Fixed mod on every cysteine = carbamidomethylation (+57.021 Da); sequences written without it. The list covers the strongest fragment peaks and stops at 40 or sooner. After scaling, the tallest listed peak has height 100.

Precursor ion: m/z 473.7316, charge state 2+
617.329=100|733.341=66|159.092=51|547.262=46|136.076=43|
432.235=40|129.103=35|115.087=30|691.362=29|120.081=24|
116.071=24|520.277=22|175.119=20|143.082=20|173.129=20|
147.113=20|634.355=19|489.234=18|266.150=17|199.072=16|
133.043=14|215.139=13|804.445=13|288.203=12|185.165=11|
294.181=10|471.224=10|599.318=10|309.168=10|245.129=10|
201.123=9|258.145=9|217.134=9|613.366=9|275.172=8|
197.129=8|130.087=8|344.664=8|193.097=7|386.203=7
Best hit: GGVWDAWR (highly likely, 95%)
Modifications: none | Mass error: +3.1 ppm | Share of listed intensity explained: 26% | Backbone bonds with an ion: 4 of 7 | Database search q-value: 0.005 | Protein match: Arylsulfatase I-like (LOC116287081, A0A6P8H1M5) | Observed mass: 945.449 Da
Fragment matches: {"175.119": "y1", "432.235": "y3", "547.262": "y4", "733.341": "y5", "159.092": "immonium W"}

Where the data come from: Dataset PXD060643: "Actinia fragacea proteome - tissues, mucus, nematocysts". Origin (species): Actinia fragacea. Recorded for this sample: extract: SDT buffer protein extract, trypsin digest. Proteins were proteolysed with trypsin. MS2 spectra: HCD, acquired on Q Exactive HF.